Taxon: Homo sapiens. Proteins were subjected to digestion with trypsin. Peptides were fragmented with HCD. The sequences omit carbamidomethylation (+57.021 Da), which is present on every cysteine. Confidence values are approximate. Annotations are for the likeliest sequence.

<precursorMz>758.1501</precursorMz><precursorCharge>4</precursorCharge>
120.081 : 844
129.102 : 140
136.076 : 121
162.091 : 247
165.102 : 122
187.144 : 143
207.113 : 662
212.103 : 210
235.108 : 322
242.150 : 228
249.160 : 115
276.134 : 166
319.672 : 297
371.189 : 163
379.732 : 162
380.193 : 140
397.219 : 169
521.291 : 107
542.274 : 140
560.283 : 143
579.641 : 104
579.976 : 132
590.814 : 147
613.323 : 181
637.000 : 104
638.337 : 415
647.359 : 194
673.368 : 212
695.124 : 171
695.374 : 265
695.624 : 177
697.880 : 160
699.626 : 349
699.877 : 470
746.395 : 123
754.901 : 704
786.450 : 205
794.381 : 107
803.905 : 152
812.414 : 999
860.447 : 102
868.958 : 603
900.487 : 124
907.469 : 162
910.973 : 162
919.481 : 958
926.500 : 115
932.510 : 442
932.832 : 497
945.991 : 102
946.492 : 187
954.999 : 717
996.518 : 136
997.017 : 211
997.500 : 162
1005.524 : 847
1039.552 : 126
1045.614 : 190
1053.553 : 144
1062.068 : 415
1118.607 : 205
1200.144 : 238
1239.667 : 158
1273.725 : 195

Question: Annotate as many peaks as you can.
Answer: 638.337 is y5 | 319.672 is y5²⁺ | 590.814 is y9²⁺ | 647.359 is y10²⁺ | 697.880 is y11²⁺ | 754.901 is y12²⁺ | 812.414 is y13²⁺ | 579.641 is y14³⁺ | 919.481 is y15²⁺ | 613.323 is y15³⁺ | 954.999 is y16²⁺ | 637.000 is y16³⁺ | 1005.524 is y17²⁺ | 1062.068 is y18²⁺ | 1118.607 is y19²⁺ | 1200.144 is y20²⁺ | 699.626 is y24⁴⁺ | 235.108 is b2 | 794.381 is b7 | 907.469 is b8 | 746.395 is y12-NH3²⁺ | 803.905 is y13-NH3²⁺ | 910.973 is y15-NH3²⁺ | 945.991 is y16-H2O²⁺ | 946.492 is y16-NH3²⁺ | 996.518 is y17-H2O²⁺ | 997.017 is y17-NH3²⁺ | 1053.553 is y18-NH3²⁺ | 695.374 is b13-NH3²⁺ | 207.113 is a2 | 212.103 is int PN | 397.219 is int PNGK | 560.283 is int PNGKY | 673.368 is int PNGKYI | 120.081 is immonium F | 136.076 is immonium Y | 579.976 is y14³⁺ M+1 | 699.877 is y24⁴⁺ M+1

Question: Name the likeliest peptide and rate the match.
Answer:
1. FSPNGKYILTATLDNTLKLWDYSRGR - very strong, 99%